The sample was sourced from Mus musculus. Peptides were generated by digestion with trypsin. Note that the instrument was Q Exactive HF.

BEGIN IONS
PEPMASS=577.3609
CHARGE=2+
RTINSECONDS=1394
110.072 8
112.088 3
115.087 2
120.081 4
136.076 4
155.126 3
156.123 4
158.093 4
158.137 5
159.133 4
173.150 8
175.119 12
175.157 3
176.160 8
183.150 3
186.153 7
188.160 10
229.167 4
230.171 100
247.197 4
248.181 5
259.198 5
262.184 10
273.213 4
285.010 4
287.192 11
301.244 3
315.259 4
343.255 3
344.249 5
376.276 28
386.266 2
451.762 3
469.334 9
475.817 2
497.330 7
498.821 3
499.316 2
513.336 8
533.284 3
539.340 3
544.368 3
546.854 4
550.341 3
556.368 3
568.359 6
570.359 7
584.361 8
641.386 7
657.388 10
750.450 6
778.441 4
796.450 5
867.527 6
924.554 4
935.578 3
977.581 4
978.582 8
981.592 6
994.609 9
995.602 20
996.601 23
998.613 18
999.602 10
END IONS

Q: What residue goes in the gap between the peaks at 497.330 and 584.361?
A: Subtraction gives 87.031, which matches the residue mass of serine (S) (87.032).

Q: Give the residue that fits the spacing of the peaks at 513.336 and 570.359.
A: The match is glycine (G): gap 57.023, residue mass 57.021.

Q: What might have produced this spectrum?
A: (tmt)-GPLSGHK(tmt) (prob. 0.98)

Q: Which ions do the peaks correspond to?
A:
- y1, 376.276
- y2, 513.336
- y3, 570.359
- y4, 657.388
- y6, 867.527
- b1, 287.192
- b3, 497.330
- b4, 584.361
- b5, 641.386
- b6, 778.441
- a1, 259.198
- a3, 469.334
- a4, 556.368
- a6, 750.450
- parent-H2O 2+, 568.359
- H immonium, 110.072
- cleaved tag, 230.171

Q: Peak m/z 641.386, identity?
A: m/z 641.386 is assigned as b5, that is, the first 5 residues (GPLSG), charge 1+.

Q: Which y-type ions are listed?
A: y1, y2, y3, y4 and y6.